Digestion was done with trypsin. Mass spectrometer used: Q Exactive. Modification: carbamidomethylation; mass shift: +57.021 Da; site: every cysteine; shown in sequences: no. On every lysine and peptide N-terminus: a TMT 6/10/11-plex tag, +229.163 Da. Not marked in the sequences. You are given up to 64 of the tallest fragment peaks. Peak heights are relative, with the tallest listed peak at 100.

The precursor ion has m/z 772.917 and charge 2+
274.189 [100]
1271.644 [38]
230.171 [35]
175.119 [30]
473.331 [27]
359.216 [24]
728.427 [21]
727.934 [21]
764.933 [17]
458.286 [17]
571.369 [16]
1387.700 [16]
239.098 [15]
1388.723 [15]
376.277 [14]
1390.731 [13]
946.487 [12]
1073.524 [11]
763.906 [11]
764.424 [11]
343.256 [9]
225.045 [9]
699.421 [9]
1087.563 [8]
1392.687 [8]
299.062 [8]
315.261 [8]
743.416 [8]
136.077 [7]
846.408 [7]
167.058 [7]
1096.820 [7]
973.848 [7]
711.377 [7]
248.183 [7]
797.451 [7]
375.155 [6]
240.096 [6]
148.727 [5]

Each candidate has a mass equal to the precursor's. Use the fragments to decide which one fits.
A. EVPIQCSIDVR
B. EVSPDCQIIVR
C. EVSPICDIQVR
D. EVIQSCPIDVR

It's D: EVIQSCPIDVR.

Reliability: 99%
Marked peaks: 175.119 is y1 | 230.171 is intact tag | 274.189 is y2 | 359.216 is b1 | 458.286 is b2 | 571.369 is b3 | 699.421 is b4 | 763.906 is precursor-H2O++ | 846.408 is y7 | 946.487 is b6 | 1087.563 is y9 | 1271.644 is b9